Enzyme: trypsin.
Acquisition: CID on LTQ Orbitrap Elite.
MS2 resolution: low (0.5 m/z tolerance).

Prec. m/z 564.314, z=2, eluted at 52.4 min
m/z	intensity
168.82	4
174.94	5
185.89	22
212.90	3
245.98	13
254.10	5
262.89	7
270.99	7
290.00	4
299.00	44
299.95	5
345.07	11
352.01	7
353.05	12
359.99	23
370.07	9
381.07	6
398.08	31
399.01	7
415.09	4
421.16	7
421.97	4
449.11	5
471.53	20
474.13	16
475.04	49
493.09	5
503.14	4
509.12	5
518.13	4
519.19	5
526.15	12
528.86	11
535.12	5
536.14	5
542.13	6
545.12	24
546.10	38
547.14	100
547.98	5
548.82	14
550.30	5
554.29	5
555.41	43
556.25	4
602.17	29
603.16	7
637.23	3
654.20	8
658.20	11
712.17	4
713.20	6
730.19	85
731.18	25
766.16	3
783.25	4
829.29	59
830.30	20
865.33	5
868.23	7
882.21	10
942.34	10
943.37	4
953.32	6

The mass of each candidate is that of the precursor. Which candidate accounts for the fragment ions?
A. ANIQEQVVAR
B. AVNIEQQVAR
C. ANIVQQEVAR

C
b and y ions with a match: 14 for A, 10 for B and 19 for C.

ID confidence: 99%
Peak labels:
730.19  y6
829.29  y7
299.00  b3
555.41  parent-18^2+
398.08  b4
602.17  y5
731.18  y6 isotope
185.89  b2
830.30  y7 isotope
471.53  y8^2+
474.13  y4
245.98  y2
526.15  b5
528.86  y9^2+
345.07  y3
942.34  y8
882.21  b8
370.07  a4
654.20  b6
603.16  y5 isotope
399.01  b4 isotope
270.99  a3
953.32  b9
381.07  b4-17
713.20  y6-17
865.33  b8-17
509.12  b5-17
174.94  y1
783.25  b7
943.37  y8 isotope
168.82  b2-17
415.09  y7^2+
712.17  y6-18
637.23  b6-17
766.16  b7-17